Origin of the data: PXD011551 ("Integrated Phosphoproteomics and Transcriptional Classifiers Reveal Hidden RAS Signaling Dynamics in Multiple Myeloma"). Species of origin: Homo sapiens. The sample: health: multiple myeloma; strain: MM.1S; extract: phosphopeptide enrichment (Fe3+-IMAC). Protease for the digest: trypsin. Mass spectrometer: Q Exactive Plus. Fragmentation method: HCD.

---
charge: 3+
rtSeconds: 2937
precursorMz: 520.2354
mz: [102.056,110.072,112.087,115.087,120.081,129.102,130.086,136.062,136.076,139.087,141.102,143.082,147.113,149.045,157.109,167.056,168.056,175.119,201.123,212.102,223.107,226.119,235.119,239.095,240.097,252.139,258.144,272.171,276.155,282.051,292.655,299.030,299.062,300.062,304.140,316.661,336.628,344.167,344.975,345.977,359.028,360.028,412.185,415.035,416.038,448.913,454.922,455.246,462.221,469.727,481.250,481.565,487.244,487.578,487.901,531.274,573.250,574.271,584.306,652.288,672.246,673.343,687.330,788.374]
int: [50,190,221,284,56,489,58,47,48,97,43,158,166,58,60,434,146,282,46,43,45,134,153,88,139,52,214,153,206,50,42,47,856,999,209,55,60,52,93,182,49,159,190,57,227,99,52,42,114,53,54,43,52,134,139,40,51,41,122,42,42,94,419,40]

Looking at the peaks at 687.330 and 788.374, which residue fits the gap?
The gap amounts to 101.044; the matching residue is threonine (T) at residue mass 101.048.

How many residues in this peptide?
Residue count: 14.

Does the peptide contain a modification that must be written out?
Yes. Reportable: phosphorylation on S3.

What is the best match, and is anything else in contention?
AAS[Phospho]PHQVTPQADEK
Estimated probability: 0.99
Competing matches: none close

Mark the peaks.
129.102 (y(1)-H2O); 687.330 (y(6)); 115.087 (a(2)); 258.144 (y(2)-H2O); 276.155 (y(2)); 110.072 (H immonium); 412.185 (int(PQAD)); 147.113 (y(1)); 143.082 (b(2)); 487.578 (precursor-H3PO4^3); 462.221 (y(4)); 673.343 (b(7)-H3PO4); 336.628 (b(6)^2); 130.086 (y(1)-NH3); 344.167 (y(6)^2); 573.250 (y(5)-NH3); 102.056 (E immonium); 212.102 (b(3)-H3PO4); 672.246 (b(6)); 574.271 (b(6)-H3PO4); 788.374 (y(7))

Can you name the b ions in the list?
b2 and b6.